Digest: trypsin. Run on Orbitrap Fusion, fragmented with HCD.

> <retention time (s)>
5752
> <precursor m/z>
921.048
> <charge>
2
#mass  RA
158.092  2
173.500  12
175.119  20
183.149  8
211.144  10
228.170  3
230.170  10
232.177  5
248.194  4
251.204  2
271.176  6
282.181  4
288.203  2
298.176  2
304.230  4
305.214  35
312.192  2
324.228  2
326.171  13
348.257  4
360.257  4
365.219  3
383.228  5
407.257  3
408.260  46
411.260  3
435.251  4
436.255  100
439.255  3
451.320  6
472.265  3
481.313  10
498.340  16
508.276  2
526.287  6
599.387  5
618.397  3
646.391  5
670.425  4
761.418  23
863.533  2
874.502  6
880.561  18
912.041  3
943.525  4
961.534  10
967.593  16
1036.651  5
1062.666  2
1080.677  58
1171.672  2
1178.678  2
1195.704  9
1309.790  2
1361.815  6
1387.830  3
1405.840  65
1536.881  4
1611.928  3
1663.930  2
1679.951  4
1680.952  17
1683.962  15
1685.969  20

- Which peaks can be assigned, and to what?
  y1 +R	175.119
y2 +I	288.203
y4 +PI	498.340
y5 +T	599.387
y6 +A	670.425
y8 +PL	880.561
y9 +S	967.593
y10 +L	1080.677
y11 +D	1195.704
y13 +PL	1405.840
b1 +[TMTpro]-M	436.255
b3 +PL	646.391
b4 +D	761.418
b5 +L	874.502
b6 +S	961.534
b8 +PL	1171.672
y1-NH3	158.092
y2-NH3	271.176
y4-NH3	481.313
y8-NH3	863.533
y10-H2O	1062.666
y11-NH3	1178.678
y13-H2O	1387.830
b6-H2O	943.525
a1	408.260
a3	618.397
prec-H2O 2+	912.041
PL-CO internal	183.149
PL internal	211.144
PLA internal	282.181
LSP internal	298.176
TPI internal	312.192
PII internal	324.228
PLD internal	326.171
PLAT internal	383.228
LSPL internal	411.260
PLDL internal	439.255
PLDLS internal	526.287
tag ion	305.214

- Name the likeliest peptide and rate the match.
  #1 [TMTpro]-MPLDLSPLATPIIR, confident, 99%

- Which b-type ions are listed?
  b1, b3, b4, b5, b6 and b8.

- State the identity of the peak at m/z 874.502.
  The peak at m/z 874.502 belongs to b5, i.e. the first 5 residues (MPLDL), charge 1+.

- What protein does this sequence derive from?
  Cyclic AMP-dependent transcription factor ATF-2 (Atf2, Q00969), residues 89 to 102.